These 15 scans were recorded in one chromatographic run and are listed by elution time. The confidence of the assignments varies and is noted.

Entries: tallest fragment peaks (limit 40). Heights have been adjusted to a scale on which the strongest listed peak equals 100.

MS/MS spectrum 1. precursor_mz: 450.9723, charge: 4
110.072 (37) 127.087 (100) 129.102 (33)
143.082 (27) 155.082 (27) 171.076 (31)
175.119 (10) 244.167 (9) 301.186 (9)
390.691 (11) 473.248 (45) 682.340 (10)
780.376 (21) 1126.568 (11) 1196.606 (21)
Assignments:
- 175.119: y1+ +R
- 473.248: y4+ +P[Oxidation]GQ
- 780.376: y7+ +P[Oxidation]GH
- 390.691: y7++
- 682.340: y13++
- 171.076: b2+ +GP[Oxidation]
- 143.082: a2+
- 127.087: int. GP-CO
- 155.082: int. GP
- 110.072: H immonium
Candidate: GP[Oxidation]P[Oxidation]GPP[Oxidation]GKDGLP[Oxidation]GHP[Oxidation]GQR
Match probability: 20%
Alternative assignments: GPP[Oxidation]GP[Oxidation]P[Oxidation]GKDGLP[Oxidation]GHP[Oxidation]GQR 15%

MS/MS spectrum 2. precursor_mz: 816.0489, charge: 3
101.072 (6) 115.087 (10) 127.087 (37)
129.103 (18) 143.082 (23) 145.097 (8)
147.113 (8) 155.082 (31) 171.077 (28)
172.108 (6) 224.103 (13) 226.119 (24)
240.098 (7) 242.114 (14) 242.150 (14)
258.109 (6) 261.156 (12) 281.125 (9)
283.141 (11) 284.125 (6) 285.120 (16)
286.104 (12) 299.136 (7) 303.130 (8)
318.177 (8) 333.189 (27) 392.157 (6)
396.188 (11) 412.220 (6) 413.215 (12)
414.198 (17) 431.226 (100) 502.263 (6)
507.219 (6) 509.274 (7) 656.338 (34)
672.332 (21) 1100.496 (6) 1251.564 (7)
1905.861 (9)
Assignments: none
Candidate: unknown

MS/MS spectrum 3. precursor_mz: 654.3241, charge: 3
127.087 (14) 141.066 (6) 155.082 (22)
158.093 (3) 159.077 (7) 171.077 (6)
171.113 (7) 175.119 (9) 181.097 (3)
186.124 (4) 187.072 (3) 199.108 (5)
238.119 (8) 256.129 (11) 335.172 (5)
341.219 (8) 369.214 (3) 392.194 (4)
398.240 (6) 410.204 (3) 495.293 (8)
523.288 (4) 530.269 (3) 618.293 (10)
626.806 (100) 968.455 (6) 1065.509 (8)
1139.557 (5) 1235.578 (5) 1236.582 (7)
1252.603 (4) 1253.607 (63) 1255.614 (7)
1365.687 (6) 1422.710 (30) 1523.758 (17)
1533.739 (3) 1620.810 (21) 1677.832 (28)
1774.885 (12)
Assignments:
- 175.119: y1+ +R
- 530.269: y6+
- 1139.557: y12+
- 1252.603: y13+ +P[Oxidation]
- 626.806: y13++
- 1365.687: y14+ +L
- 1422.710: y15+ +G
- 1523.758: y16+ +T
- 1620.810: y17+ +P
- 1677.832: y18+ +G
- 1774.885: y19+ +P
- 187.072: b2+ +GE
- 158.093: y1-NH3+
- 335.172: y7-NH3++
- 968.455: y10-NH3+
- 1065.509: y11-NH3+
- 1235.578: y13-NH3+
- 618.293: y13-NH3++
- 159.077: a2+
- 256.129: a3+
- 127.087: int. PG-CO
- 155.082: int. PG
- 171.077: int. P[Oxidation]G
- 171.113: int. GL
- 181.097: int. PT-H2O
- 199.108: int. PT
- 369.214: int. PTGL
- 410.204: int. PGPTG
- 523.288: int. PGPTGL
- 1236.582: y13-NH3+ iso1
Candidate: GEPGPTGLP[Oxidation]GPP[Oxidation]GERGGP[Oxidation]GAR
Match probability: 75%
Alternative assignments: nothing close

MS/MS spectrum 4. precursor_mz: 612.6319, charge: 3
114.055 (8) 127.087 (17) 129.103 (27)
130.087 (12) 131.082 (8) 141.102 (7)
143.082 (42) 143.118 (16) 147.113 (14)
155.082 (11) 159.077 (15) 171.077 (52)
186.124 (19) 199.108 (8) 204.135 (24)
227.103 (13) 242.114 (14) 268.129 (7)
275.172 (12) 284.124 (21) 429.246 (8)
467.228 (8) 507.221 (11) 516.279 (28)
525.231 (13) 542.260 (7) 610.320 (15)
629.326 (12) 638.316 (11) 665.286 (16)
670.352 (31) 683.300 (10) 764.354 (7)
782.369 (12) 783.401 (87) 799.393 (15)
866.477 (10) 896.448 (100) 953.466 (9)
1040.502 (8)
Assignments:
- 147.113: y1+ +K
- 204.135: y2+ +G
- 275.172: y3+ +A
- 516.279: y6+ +P[Oxidation]GA
- 629.326: y7+ +P[Oxidation]
- 799.393: y9+ +P[Oxidation]G
- 896.448: y10+ +P
- 953.466: y11+ +G
- 1040.502: y12+ +S
- 159.077: b2+ +TG
- 683.300: b8+
- 129.103: y1-H2O+
- 130.087: y1-NH3+
- 186.124: y2-H2O+
- 782.369: y9-NH3+
- 665.286: b8-H2O+
- 131.082: a2+
- 242.114: int. GPS
- 268.129: int. P[Oxidation]GP
- 284.124: int. GP[Oxidation]P[Oxidation]
- 525.231: int. P[Oxidation]P[Oxidation]GPSG
Candidate: TGP[Oxidation]P[Oxidation]GPSGISGPP[Oxidation]GP[Oxidation]P[Oxidation]GAAGK
Match probability: 15%
Alternative assignments: TGPP[Oxidation]GP[Oxidation]SGISGPP[Oxidation]GP[Oxidation]P[Oxidation]GAAGK 15%; TGP[Oxidation]P[Oxidation]GPSGISGP[Oxidation]P[Oxidation]GPP[Oxidation]GAAGK 15%; TGPP[Oxidation]GP[Oxidation]SGISGP[Oxidation]P[Oxidation]GPP[Oxidation]GAAGK 15%

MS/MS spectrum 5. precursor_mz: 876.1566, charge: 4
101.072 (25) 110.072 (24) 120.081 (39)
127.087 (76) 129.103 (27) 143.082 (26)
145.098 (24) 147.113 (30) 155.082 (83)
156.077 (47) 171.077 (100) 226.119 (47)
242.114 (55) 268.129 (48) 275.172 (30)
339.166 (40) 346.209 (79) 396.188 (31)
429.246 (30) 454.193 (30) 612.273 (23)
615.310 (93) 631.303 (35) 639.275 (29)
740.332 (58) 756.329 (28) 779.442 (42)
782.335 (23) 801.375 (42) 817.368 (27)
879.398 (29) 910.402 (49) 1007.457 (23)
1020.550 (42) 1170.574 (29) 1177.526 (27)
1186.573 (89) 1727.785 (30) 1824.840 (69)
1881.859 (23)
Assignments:
- 147.113: y1+ +K
- 275.172: y3+ +GA
- 346.209: y4+ +A
- 631.303: y7+ +P[Oxidation]GD
- 817.368: y9+ +GE
- 1186.573: y13+
- 1727.785: y19+
- 1824.840: y20+ +P
- 1881.859: y21+ +G
- 226.119: b3+ +GAP
- 740.332: b8+
- 910.402: b10+ +P[Oxidation]G
- 1007.457: b11+ +P
- 1177.526: b13+ +P[Oxidation]G
- 129.103: y1-H2O+
- 879.398: b20-NH3++
- 101.072: a2+
- 127.087: int. PG-CO
- 143.082: int. P[Oxidation]G-CO
- 155.082: int. PG
- 171.077: int. P[Oxidation]G
- 242.114: int. QP[Oxidation]
- 268.129: int. P[Oxidation]GP
- 339.166: int. P[Oxidation]GPA
- 396.188: int. P[Oxidation]GPAG
- 454.193: int. PP[Oxidation]GAD
- 612.273: int. PGDRGE
- 120.081: F immonium
Candidate: GAPGDRGEP[Oxidation]GPP[Oxidation]GPAGFAGPP[Oxidation]GADGQP[Oxidation]GAKGEP[Oxidation]GDAGAK
Match probability: 25%
Alternative assignments: GAP[Oxidation]GDRGEPGPP[Oxidation]GPAGFAGPP[Oxidation]GADGQP[Oxidation]GAKGEP[Oxidation]GDAGAK 10%

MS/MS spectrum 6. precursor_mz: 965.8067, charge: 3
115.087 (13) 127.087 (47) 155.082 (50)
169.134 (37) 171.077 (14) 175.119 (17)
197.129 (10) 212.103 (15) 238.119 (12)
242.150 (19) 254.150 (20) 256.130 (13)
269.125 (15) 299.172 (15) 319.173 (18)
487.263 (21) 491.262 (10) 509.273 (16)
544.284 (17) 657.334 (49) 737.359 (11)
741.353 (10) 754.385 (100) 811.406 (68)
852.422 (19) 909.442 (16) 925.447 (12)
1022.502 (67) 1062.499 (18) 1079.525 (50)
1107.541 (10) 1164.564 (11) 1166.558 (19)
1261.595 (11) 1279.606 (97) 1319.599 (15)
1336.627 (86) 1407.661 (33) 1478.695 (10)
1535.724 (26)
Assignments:
- 175.119: y1+ +R
- 319.173: y3+ +GS
- 487.263: y5+ +PA
- 544.284: y6+ +G
- 657.334: y7+ +P[Oxidation]
- 754.385: y8+ +P
- 811.406: y9+ +G
- 925.447: y10+ +N
- 1022.502: y11+ +P
- 1079.525: y12+ +G
- 1166.558: y13+ +S
- 1279.606: y14+ +P[Oxidation]
- 1336.627: y15+ +G
- 1407.661: y16+ +A
- 1478.695: y17+ +A
- 1535.724: y18+ +G
- 171.077: b2+ +GP[Oxidation]
- 299.172: b3+ +K
- 852.422: b9+
- 909.442: b10+ +G
- 1107.541: b12+ +PT
- 1164.564: b13+ +G
- 737.359: y8-NH3+
- 1062.499: y12-NH3+
- 1319.599: y15-NH3+
- 127.087: int. GP-CO
- 155.082: int. GP
- 169.134: int. PV-CO
- 197.129: int. PV
- 212.103: int. PN
- 238.119: int. GPT-H2O
- 242.150: int. P[Oxidation]K
- 254.150: int. GPV
- 256.130: int. GPT
- 269.125: int. NGP
- 509.273: int. PVGPTG
Candidate: GP[Oxidation]KGENGPVGPTGPVGAAGP[Oxidation]SGPNGPP[Oxidation]GPAGSR
Match probability: 60%
Alternative assignments: GPKGENGP[Oxidation]VGPTGPVGAAGP[Oxidation]SGPNGPP[Oxidation]GPAGSR 5%

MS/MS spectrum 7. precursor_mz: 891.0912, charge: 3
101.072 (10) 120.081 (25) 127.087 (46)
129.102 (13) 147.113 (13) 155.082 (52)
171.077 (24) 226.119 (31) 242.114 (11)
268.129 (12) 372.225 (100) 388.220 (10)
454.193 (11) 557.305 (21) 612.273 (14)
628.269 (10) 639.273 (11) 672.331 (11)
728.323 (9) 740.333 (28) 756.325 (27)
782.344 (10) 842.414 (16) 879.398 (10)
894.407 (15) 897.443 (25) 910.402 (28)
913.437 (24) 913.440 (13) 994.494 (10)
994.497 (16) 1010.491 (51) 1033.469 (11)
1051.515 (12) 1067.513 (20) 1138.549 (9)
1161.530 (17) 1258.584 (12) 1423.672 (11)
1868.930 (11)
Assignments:
- 147.113: y1+ +K
- 372.225: y4+ +PGA
- 557.305: y6+ +GQ
- 672.331: y7+ +D
- 913.437: y10+ +P[Oxidation]GA
- 1010.491: y11+ +P
- 1067.513: y12+ +G
- 1138.549: y13+ +A
- 242.114: b3+ +GAP[Oxidation]
- 756.325: b8+
- 910.402: b10+ +PG
- 1161.530: b13+ +PPG
- 1258.584: b14+ +P
- 129.102: y1-H2O+
- 101.072: a2+
- 127.087: int. PG-CO
- 155.082: int. PG
- 171.077: int. P[Oxidation]G
- 226.119: int. QP
- 268.129: int. GPP[Oxidation]
- 454.193: int. PP[Oxidation]GAD
- 628.269: int. P[Oxidation]GDRGE
- 120.081: F immonium
Candidate: GAP[Oxidation]GDRGEPGPPGPAGFAGPP[Oxidation]GADGQPGAK
Match probability: 15%
Alternative assignments: GAPGDRGEPGPP[Oxidation]GPAGFAGPP[Oxidation]GADGQPGAK 10%; GAPGDRGEP[Oxidation]GPPGPAGFAGPP[Oxidation]GADGQPGAK 10%

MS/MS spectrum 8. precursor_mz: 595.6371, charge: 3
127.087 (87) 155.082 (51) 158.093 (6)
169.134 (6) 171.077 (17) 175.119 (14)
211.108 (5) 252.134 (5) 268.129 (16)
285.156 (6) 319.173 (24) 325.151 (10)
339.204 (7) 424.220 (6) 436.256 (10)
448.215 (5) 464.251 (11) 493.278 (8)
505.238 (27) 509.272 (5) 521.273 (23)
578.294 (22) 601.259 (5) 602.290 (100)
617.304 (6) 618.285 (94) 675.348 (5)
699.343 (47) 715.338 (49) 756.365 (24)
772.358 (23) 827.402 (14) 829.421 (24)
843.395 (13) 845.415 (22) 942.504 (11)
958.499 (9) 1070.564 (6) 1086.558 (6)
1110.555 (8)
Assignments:
- 175.119: y1+ +R
- 319.173: y3+ +SG
- 448.215: y4+ +E
- 505.238: y5+ +G
- 618.285: y6+ +P[Oxidation]
- 715.338: y7+ +P
- 772.358: y8+ +G
- 843.395: y9+ +A
- 1110.555: y12+ +PGL
- 155.082: b2+ +GP
- 268.129: b3+ +P[Oxidation]
- 325.151: b4+ +G
- 521.273: b6+ +PV
- 578.294: b7+ +G
- 675.348: b8+ +P
- 829.421: b10+ +PG
- 942.504: b11+ +L
- 1070.564: b13+ +AG
- 158.093: y1-NH3+
- 601.259: y6-NH3+
- 127.087: a2+
- 493.278: a6+
- 171.077: int. P[Oxidation]G
- 211.108: int. PP[Oxidation]
- 252.134: int. GPP
- 339.204: int. PGLA
- 424.220: int. P[Oxidation]GPVG
- 436.256: int. PPGLA
- 464.251: int. PP[Oxidation]GPV
Candidate: GPP[Oxidation]GPVGPPGLAGPP[Oxidation]GESGR
Match probability: 50%
Alternative assignments: GPP[Oxidation]GPVGPP[Oxidation]GLAGPPGESGR 15%; GP[Oxidation]PGPVGPPGLAGPP[Oxidation]GESGR 5%

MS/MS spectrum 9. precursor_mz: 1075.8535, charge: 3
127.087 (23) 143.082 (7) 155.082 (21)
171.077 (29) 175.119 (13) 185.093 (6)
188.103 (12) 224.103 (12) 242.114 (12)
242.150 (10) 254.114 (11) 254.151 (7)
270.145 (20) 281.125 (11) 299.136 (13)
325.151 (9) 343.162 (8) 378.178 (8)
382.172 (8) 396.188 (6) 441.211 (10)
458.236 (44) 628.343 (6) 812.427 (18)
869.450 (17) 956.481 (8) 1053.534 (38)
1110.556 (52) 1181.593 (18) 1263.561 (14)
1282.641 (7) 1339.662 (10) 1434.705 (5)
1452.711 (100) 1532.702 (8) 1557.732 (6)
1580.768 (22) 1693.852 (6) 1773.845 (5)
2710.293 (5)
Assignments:
- 175.119: y1+ +R
- 458.236: y4+ +PGE
- 628.343: y6+ +GL
- 812.427: y8+ +PS
- 869.450: y9+ +G
- 956.481: y10+ +S
- 1053.534: y11+ +P
- 1110.556: y12+ +G
- 1181.593: y13+ +A
- 1282.641: y14+ +T
- 1339.662: y15+ +G
- 1452.711: y16+ +P[Oxidation]
- 1580.768: y18+ +GA
- 1693.852: y19+ +L
- 155.082: b2+ +GP
- 242.114: b3+ +S
- 299.136: b4+ +G
- 396.188: b5+ +P
- 1263.561: b14+
- 1532.702: b17+ +P[Oxidation]GV
- 1773.845: b20+ +LGA
- 441.211: y4-NH3+
- 1434.705: y16-H2O+
- 224.103: b3-H2O+
- 281.125: b4-H2O+
- 378.178: b5-H2O+
- 127.087: a2+
- 143.082: int. P[Oxidation]G-CO
- 171.077: int. P[Oxidation]G
- 185.093: int. PS
- 242.150: int. LGA
- 270.145: int. P[Oxidation]GV
- 325.151: int. GPP[Oxidation]G
- 343.162: int. AP[Oxidation]GT
Candidate: GPSGPP[Oxidation]GPDGNKGEP[Oxidation]GVLGAP[Oxidation]GTAGPSGPSGLPGER
Match probability: 70%
Alternative assignments: nothing close

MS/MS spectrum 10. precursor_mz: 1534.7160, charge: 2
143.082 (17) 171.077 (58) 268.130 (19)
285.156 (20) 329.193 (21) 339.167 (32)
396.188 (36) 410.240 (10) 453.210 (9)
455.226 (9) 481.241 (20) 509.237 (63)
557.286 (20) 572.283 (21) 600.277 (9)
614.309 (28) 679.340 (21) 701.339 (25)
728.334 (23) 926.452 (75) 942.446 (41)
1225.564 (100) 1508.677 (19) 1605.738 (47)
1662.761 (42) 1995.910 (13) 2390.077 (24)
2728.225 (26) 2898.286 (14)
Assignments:
- 329.193: y3+ +GPR
- 557.286: y5+ +PM
- 614.309: y6+ +G
- 701.339: y7+ +S
- 926.452: y10+ +PGA
- 1225.564: y13+ +P[Oxidation]GE
- 1508.677: y16+ +PGE
- 1605.738: y17+ +P
- 1662.761: y18+ +G
- 2390.077: y25+
- 2728.225: y29+
- 2898.286: y31+ +P[Oxidation]G
- 679.340: b8+
- 1995.910: b22-H2O+
- 143.082: int. P[Oxidation]G-CO
- 171.077: int. P[Oxidation]G
- 268.130: int. P[Oxidation]GP
- 339.167: int. PP[Oxidation]GA
- 396.188: int. P[Oxidation]GPQ
- 453.210: int. P[Oxidation]GPQG
- 509.237: int. P[Oxidation]GPP[Oxidation]GA
- 600.277: int. P[Oxidation]GPQGF
Candidate: GLP[Oxidation]GPP[Oxidation]GAP[Oxidation]GPQGFQGPPGEP[Oxidation]GEPGASGPMGPR
Match probability: 35%
Alternative assignments: nothing close

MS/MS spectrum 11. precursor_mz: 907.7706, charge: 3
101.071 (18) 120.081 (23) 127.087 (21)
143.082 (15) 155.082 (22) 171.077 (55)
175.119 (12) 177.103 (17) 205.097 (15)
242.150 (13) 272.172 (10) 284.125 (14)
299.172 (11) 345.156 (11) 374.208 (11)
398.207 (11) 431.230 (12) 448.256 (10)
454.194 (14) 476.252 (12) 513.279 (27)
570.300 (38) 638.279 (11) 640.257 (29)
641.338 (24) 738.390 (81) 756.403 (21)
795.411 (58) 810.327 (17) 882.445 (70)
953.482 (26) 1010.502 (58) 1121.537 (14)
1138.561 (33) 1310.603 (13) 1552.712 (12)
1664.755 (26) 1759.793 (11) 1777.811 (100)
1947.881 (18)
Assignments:
- 175.119: y1+ +R
- 272.172: y2+ +P
- 513.279: y5+ +PSG
- 570.300: y6+ +G
- 641.338: y7+ +A
- 738.390: y8+ +P
- 795.411: y9+ +G
- 398.207: y9++
- 882.445: y10+ +S
- 953.482: y11+ +A
- 1010.502: y12+ +G
- 1138.561: y13+ +Q
- 1310.603: y15+ +GD
- 1664.755: y19+
- 1777.811: y20+ +P[Oxidation]
- 1947.881: y22+ +P[Oxidation]G
- 205.097: b2+ +GF
- 476.252: b5+ +TGL
- 1121.537: y13-NH3+
- 1759.793: y20-H2O+
- 345.156: b4-H2O+
- 756.403: b8-H2O+
- 177.103: a2+
- 448.256: a5+
- 127.087: int. GP-CO
- 143.082: int. P[Oxidation]G-CO
- 155.082: int. GP
- 171.077: int. P[Oxidation]G
- 242.150: int. LQ
- 284.125: int. P[Oxidation]GP[Oxidation]
- 299.172: int. GLQ
- 454.194: int. P[Oxidation]GP[Oxidation]P[Oxidation]G
- 101.071: Q immonium
- 120.081: F immonium
Candidate: GFTGLQGLP[Oxidation]GP[Oxidation]P[Oxidation]GPSGDQGASGPAGPSGPR
Match probability: 45%
Alternative assignments: GFTGLQGLP[Oxidation]GPP[Oxidation]GP[Oxidation]SGDQGASGPAGPSGPR 20%

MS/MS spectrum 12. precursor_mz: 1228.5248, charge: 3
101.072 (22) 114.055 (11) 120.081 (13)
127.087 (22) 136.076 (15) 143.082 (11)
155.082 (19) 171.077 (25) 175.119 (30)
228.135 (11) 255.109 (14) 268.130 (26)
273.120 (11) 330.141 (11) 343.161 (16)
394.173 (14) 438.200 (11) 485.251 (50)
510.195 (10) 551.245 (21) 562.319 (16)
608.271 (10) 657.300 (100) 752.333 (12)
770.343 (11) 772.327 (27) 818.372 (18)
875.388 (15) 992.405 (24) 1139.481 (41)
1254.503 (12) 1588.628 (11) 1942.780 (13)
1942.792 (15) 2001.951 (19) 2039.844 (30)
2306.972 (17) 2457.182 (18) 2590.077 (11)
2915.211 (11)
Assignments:
- 175.119: y1+ +R
- 485.251: y3+ +FY
- 657.300: y5+ +GD
- 772.327: y6+ +D
- 992.405: y8+ +GY
- 1139.481: y9+ +F
- 1254.503: y10+ +D
- 1588.628: y14+
- 1942.792: y18+
- 2039.844: y19+ +P
- 2306.972: y22+ +P[Oxidation]PG
- 2590.077: y25+ +P[Oxidation]P[Oxidation]G
- 273.120: b3+ +GSQ
- 330.141: b4+ +G
- 770.343: b9+
- 255.109: b3-H2O+
- 752.333: b9-H2O+
- 127.087: int. GP-CO
- 143.082: int. P[Oxidation]G-CO
- 155.082: int. GP
- 171.077: int. P[Oxidation]G
- 268.130: int. GPP[Oxidation]
- 438.200: int. P[Oxidation]GP[Oxidation]PG
- 551.245: int. PP[Oxidation]GP[Oxidation]P[Oxidation]G
- 101.072: Q immonium
- 120.081: F immonium
- 136.076: Y immonium
Candidate: GSQGSQGPAGPP[Oxidation]GP[Oxidation]P[Oxidation]GP[Oxidation]PGPPGP[Oxidation]SGGGYDFGYDGDFYR
Match probability: 5%
Alternative assignments: GSQGSQGPAGP[Oxidation]PGP[Oxidation]P[Oxidation]GPP[Oxidation]GPPGP[Oxidation]SGGGYDFGYDGDFYR 5%; GSQGSQGPAGP[Oxidation]PGP[Oxidation]P[Oxidation]GP[Oxidation]PGPP[Oxidation]GPSGGGYDFGYDGDFYR 5%; GSQGSQGPAGP[Oxidation]PGPP[Oxidation]GP[Oxidation]P[Oxidation]GPPGP[Oxidation]SGGGYDFGYDGDFYR 5%

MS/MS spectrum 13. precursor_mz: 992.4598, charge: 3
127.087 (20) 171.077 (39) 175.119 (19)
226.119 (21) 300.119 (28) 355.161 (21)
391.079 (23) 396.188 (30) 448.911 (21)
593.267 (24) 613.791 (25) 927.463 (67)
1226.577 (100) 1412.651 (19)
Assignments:
- 175.119: y1+ +R
- 927.463: y10+
- 1226.577: y13+ +P[Oxidation]GE
- 613.791: y13++
- 1412.651: y15+ +GE
- 396.188: b5+
- 593.267: b8-H2O+
- 127.087: a2+
- 171.077: int. P[Oxidation]G
- 226.119: int. PQ
- 300.119: int. GEP[Oxidation]
- 355.161: int. PAGE
Candidate: GPP[Oxidation]GASGAP[Oxidation]GPQGFQGPAGEP[Oxidation]GEP[Oxidation]GQTGPAGAR
Match probability: 25%
Alternative assignments: GP[Oxidation]PGASGAP[Oxidation]GPQGFQGPAGEP[Oxidation]GEP[Oxidation]GQTGPAGAR 5%

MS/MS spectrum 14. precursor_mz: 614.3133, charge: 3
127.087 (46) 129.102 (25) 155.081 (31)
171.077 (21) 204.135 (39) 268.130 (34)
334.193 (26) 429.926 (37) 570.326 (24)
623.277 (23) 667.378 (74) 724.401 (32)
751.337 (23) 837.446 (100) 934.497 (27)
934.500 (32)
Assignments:
- 204.135: y2+ +GK
- 570.326: y6+
- 667.378: y7+ +P
- 334.193: y7++
- 724.401: y8+ +G
- 837.446: y9+ +P[Oxidation]
- 934.500: y10+ +P
- 129.102: a2+
- 127.087: int. GP-CO
- 155.081: int. GP
- 171.077: int. P[Oxidation]G
- 268.130: int. GPP[Oxidation]
Candidate: VGPP[Oxidation]GPSGNAGPP[Oxidation]GPP[Oxidation]GPVGK
Match probability: 30%
Alternative assignments: nothing close

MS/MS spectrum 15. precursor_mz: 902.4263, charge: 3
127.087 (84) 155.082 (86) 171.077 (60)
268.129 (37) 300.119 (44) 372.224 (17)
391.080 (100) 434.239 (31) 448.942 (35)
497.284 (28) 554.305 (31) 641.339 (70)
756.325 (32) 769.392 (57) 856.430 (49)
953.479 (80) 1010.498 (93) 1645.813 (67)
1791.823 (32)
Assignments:
- 497.284: y5+
- 554.305: y6+ +G
- 641.339: y7+ +S
- 769.392: y9+ +GA
- 856.430: y10+ +S
- 953.479: y11+ +P
- 1010.498: y12+ +G
- 1791.823: y20+
- 127.087: int. GP-CO
- 155.082: int. GP
- 171.077: int. P[Oxidation]G
- 268.129: int. GPP[Oxidation]
- 300.119: int. P[Oxidation]GE
Candidate: GFSGLQGPP[Oxidation]GPP[Oxidation]GSP[Oxidation]GEQGPSGASGPAGPR
Match probability: 30%
Alternative assignments: nothing close

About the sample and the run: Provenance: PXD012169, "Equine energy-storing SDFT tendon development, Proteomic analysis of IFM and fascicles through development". The sample derives from Equus caballus. Protease for the digest: trypsin. MS/MS acquired on Q Exactive.